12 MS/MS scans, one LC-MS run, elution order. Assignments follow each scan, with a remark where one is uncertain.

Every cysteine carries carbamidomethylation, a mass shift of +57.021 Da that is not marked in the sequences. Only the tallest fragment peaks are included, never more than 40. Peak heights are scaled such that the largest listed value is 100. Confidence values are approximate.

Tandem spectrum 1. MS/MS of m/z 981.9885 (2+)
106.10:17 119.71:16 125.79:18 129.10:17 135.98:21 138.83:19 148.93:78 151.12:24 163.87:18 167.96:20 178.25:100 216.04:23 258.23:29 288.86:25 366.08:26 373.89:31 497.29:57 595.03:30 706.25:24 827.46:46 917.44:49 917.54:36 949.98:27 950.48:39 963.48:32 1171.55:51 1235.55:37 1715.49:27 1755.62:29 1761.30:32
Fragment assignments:
y5: 497.29
y11: 1235.55
y11-CH4SO: 1171.55
parent-CH4SO(2+): 949.98
parent-CH4SO(2+) isotope: 950.48
Suggested sequence: KSQATLVYGQM(+15.99)NEPPGAR
Confidence in the match: possible, 60%
Could also be: something unlisted - possible, 40%
Precursor neutral mass: 1961.962 Da

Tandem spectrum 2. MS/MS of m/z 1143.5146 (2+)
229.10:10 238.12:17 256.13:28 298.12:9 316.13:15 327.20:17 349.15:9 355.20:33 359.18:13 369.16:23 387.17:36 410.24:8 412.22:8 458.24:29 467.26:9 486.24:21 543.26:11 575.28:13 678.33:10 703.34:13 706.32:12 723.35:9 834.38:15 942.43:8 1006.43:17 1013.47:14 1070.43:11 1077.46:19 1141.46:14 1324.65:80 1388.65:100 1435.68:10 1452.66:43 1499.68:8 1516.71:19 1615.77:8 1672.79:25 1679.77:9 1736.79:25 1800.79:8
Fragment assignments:
y9: 1070.43
y10: 1141.46
y13: 1452.66
y16: 1800.79
b2: 229.10
b3: 316.13
b4: 387.17
b5: 486.24
b6: 543.26
b7: 706.32
b8: 834.38
y9-CH4SO: 1006.43
y10-CH4SO: 1077.46
y13-CH4SO: 1388.65
y14-CH4SO: 1516.71
y15-CH4SO: 1679.77
y16-CH4SO: 1736.79
b3-H2O: 298.12
b4-H2O: 369.16
a4: 359.18
a5: 458.24
a7: 678.33
internal PSA-H2O: 238.12
internal PSA: 256.13
internal GYQ: 349.15
internal PSAV: 355.20
internal PSAVG: 412.22
internal PSAVGY: 575.28
Suggested sequence: MPSAVGYQPTLASEM(+15.99)GAM(+15.99)QER
Confidence in the match: probable, 90%
Precursor neutral mass: 2285.015 Da
Stretches of unproven order: M1-P2, P9-L11, S13-R21

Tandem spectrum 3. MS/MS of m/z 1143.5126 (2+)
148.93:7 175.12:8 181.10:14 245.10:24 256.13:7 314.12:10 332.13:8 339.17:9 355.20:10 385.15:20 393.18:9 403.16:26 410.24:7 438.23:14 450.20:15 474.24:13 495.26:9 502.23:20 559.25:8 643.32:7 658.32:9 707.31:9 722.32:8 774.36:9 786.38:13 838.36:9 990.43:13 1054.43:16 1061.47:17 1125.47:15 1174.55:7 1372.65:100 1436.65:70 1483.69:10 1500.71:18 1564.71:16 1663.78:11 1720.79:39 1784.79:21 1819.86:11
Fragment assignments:
y1: 175.12
y6: 707.31
y7: 838.36
y9: 1054.43
y10: 1125.47
y13: 1436.65
y14: 1564.71
y16: 1784.79
b2: 245.10
b3: 332.13
b4: 403.16
b5: 502.23
b6: 559.25
b7: 722.32
y6-CH4SO: 643.32
y7-CH4SO: 774.36
y9-CH4SO: 990.43
y10-CH4SO: 1061.47
y11-CH4SO: 1174.55
y13-CH4SO: 1372.65
y14-CH4SO: 1500.71
y15-CH4SO: 1663.78
y16-CH4SO: 1720.79
y17-CH4SO: 1819.86
b2-CH4SO: 181.10
b3-H2O: 314.12
b4-CH4SO: 339.17
b4-H2O: 385.15
b5-CH4SO: 438.23
b6-CH4SO: 495.26
b7-CH4SO: 658.32
b8-CH4SO: 786.38
a5: 474.24
internal PSA: 256.13
internal PSAV: 355.20
Suggested sequence: M(+15.99)PSAVGYQPTLASEMGAM(+15.99)QER
Confidence in the match: probable, 95%
Precursor neutral mass: 2285.011 Da
Stretches of unproven order: M1-P2, P9-L11, S13-E14, G16-E20

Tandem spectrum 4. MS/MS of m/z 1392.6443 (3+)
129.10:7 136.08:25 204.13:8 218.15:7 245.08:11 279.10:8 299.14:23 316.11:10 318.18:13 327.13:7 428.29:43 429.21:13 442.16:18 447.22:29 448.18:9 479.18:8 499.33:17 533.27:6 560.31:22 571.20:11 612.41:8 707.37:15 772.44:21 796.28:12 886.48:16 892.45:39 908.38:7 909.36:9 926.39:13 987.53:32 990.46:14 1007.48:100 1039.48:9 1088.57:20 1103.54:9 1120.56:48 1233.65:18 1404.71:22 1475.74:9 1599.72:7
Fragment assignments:
y2: 218.15
y4: 428.29
y5: 499.33
y6: 612.41
y7: 772.44
y8: 886.48
y9: 987.53
y10: 1088.57
y1-H2O: 129.10
immonium Y: 136.08
Suggested sequence: DDTPM(+15.99)FVCGVNHEKYVKGTQFVSNASCTTNCLAPIAK
Confidence in the match: possible, 60%
Could also be: something unlisted - possible, 40%
Precursor neutral mass: 4174.911 Da

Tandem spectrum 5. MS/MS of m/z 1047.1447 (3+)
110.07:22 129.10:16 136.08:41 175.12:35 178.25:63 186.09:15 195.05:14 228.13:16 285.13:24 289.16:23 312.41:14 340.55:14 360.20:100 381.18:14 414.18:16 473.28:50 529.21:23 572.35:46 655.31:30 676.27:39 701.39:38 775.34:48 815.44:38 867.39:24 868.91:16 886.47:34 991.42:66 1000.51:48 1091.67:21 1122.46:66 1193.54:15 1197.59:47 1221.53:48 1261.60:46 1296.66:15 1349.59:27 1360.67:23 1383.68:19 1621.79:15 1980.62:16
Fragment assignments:
y1: 175.12
y2: 289.16
y3: 360.20
y4: 473.28
y5: 572.35
y6: 701.39
y7: 815.44
y8: 886.47
y9: 1000.51
y11: 1261.60
y12: 1360.67
b2: 285.13
b3: 414.18
b4: 529.21
b5: 676.27
b6: 775.34
b8: 991.42
b9: 1122.46
b10: 1221.53
b11: 1349.59
y11-CH4SO: 1197.59
y12-CH4SO: 1296.66
a10: 1193.54
internal QG: 186.09
internal VQ: 228.13
immonium H: 110.07
Suggested sequence: FHEDFVTDMVQGGAGTSVNM(+15.99)NANEVIANR
Confidence in the match: confident, 99%
Precursor neutral mass: 3138.412 Da
Stretches of unproven order: F1-H2, T7-D8, G12-S17, N19-M20

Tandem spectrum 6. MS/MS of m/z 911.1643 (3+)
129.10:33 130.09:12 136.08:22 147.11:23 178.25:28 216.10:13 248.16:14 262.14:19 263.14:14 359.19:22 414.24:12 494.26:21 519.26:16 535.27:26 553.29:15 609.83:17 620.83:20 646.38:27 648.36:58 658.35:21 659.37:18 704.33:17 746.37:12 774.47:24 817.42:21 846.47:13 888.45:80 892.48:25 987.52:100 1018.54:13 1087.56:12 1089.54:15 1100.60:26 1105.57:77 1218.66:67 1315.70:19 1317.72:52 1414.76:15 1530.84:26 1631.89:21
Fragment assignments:
y1: 147.11
y2: 262.14
y6: 646.38
y7: 774.47
y9: 1018.54
y10: 1105.57
y10(2+): 553.29
y11: 1218.66
y11(2+): 609.83
y12: 1317.72
y12(2+): 659.37
y15: 1530.84
y16: 1631.89
b6: 704.33
b7: 817.42
b8: 888.45
b9: 987.52
b9(2+): 494.26
b10: 1100.60
b13: 1315.70
b13(2+): 658.35
b14: 1414.76
y1-H2O: 129.10
y1-NH3: 130.09
y10-H2O: 1087.56
b12-H2O(2+): 620.83
internal TGG: 216.10
internal DKGL: 414.24
Suggested sequence: KAM(+15.99)LEDIAVLTGGVVISEDKGLTLDK
Confidence in the match: confident, 99%
Precursor neutral mass: 2730.471 Da
Stretches of unproven order: K1-D6, E18-D19, G21-L24

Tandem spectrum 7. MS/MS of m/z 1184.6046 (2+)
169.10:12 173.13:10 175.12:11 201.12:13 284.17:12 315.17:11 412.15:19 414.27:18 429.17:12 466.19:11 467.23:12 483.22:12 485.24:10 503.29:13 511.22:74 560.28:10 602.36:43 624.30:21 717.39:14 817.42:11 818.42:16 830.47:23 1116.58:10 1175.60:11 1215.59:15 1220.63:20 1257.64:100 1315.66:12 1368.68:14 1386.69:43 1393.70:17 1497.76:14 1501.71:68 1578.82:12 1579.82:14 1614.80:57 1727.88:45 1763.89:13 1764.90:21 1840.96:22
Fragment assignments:
y1: 175.12
y4: 503.29
y5: 602.36
y6: 717.39
y7: 830.47
y11: 1257.64
y12: 1386.69
y13: 1501.71
y14: 1614.80
y15: 1727.88
y16: 1840.96
b4: 429.17
y12-H2O: 1368.68
b4-NH3: 412.15
b5-NH3: 511.22
b6-NH3: 624.30
parent-H2O(2+): 1175.60
internal VNT: 315.17
Suggested sequence: QEGNVLLLDEPTNDIDVNTLR
Confidence in the match: confident, 99%
Precursor neutral mass: 2367.195 Da
Stretches of unproven order: Q1-N4, P11-D14, N18-L20

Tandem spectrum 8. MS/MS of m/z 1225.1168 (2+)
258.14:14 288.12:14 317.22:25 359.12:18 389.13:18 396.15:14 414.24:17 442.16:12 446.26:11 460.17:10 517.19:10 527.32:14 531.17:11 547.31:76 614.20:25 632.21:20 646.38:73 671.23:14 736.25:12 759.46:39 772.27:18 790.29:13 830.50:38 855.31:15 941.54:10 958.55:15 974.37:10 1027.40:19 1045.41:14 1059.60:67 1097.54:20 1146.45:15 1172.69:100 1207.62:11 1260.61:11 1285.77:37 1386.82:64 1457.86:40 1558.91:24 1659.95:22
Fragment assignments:
y3: 317.22
y4: 446.26
y5: 547.31
y6: 646.38
y7: 759.46
y8: 830.50
y10: 1059.60
y11: 1172.69
y12: 1285.77
y13: 1386.82
y14: 1457.86
y15: 1558.91
y16: 1659.95
b4: 389.13
b5: 460.17
b6: 517.19
b7: 632.21
b9: 790.29
b5-H2O: 442.16
b7-H2O: 614.20
b8-H2O: 671.23
b9-H2O: 772.27
b11-H2O: 974.37
b12-H2O: 1045.41
b13-H2O: 1146.45
internal TEG: 288.12
internal GDDA: 359.12
internal LTQA: 414.24
Suggested sequence: TGDDAGDGTTTATILTQAIVTEGLK
Confidence in the match: confident, 99%
Precursor neutral mass: 2448.219 Da
Stretches of unproven order: T1-D4, G8-T9, T16-Q17, G23-K25

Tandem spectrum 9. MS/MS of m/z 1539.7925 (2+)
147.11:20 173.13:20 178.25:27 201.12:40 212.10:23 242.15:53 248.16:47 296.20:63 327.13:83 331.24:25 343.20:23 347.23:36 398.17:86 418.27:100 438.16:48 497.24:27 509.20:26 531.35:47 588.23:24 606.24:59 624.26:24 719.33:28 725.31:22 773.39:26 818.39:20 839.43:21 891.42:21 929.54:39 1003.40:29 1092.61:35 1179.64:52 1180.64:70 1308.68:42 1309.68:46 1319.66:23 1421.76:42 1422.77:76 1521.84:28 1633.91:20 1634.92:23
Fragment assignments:
y1: 147.11
y2: 248.16
y3: 347.23
y4: 418.27
y11: 1180.64
y12: 1309.68
y13: 1422.77
y14: 1521.84
y15: 1634.92
b2: 201.12
b8: 839.43
b3-H2O: 296.20
a2: 173.13
internal PND: 327.13
internal TIQ: 343.20
internal PNDA: 398.17
internal PETYD: 606.24
internal PNDAPE: 624.26
internal PETYDL: 719.33
Suggested sequence: VTIQPNDAPETYDLVLESYGENLVAVTK
Confidence in the match: probable, 85%
Could also be: something unlisted - unlikely, 15%
Precursor neutral mass: 3077.570 Da
Stretches of unproven order: V1-T2, I3-A8, P9-D13, S18-V24

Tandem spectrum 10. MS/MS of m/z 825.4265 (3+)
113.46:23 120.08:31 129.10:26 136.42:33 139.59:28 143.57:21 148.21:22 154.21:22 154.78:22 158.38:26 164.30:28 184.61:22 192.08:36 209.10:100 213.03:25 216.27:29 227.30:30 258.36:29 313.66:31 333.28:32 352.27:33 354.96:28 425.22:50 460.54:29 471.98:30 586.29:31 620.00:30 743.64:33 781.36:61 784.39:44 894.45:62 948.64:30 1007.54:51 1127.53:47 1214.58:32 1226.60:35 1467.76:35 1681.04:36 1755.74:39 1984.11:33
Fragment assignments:
y7: 784.39
y10: 1127.53
y11: 1226.60
y13: 1467.76
b2: 209.10
b7: 781.36
b8: 894.45
b9: 1007.54
y1-H2O: 129.10
immonium F: 120.08
Suggested sequence: AHPDVFNILLQVLDDGHLTDNK
Confidence in the match: probable, 90%
Precursor neutral mass: 2473.258 Da
Stretches of unproven order: A1-H2, P3-N7, L10-Q11, L13-D15, G16-K22

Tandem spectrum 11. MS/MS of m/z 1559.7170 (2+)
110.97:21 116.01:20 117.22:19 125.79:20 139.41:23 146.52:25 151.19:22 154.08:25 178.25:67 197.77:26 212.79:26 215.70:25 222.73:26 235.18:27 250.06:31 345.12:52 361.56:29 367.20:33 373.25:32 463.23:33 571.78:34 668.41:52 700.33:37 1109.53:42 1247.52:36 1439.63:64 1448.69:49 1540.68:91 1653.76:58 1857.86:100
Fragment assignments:
y4: 463.23
y9: 1109.53
y12: 1439.63
y13: 1540.68
y14: 1653.76
y16: 1857.86
internal PSC: 345.12
internal PSCLIE: 700.33
Suggested sequence: ETSMPSCLIELGFITSNEEEQFLNSSR
Confidence in the match: possible, 60%
Could also be: something unlisted - possible, 40%
Precursor neutral mass: 3117.419 Da

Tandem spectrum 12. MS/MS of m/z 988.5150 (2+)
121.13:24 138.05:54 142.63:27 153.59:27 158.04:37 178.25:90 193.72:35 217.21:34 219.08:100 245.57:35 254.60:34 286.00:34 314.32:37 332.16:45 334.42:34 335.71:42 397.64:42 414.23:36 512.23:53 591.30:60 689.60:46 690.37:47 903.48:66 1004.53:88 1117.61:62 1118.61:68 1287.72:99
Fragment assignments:
y5: 591.30
y6: 690.37
y9: 903.48
y10: 1004.53
y11: 1117.61
y13: 1287.72
b2: 219.08
b3: 332.16
b5-CH4SO: 512.23
y11 isotope: 1118.61
Suggested sequence: AM(+15.99)LEDIAVLTGGVVISEDK
Confidence in the match: probable, 90%
Precursor neutral mass: 1975.015 Da
Stretches of unproven order: A1-M2, E4-I6, A7-V8, G11-V13, I15-K19

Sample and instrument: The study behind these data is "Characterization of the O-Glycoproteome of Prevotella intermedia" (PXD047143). organism=Prevotella intermedia ATCC 25611 = DSM 20706. Conditions of this sample: strain: ATCC 25611. Cleavage enzyme: trypsin. Acquisition was done on Orbitrap Fusion Lumos.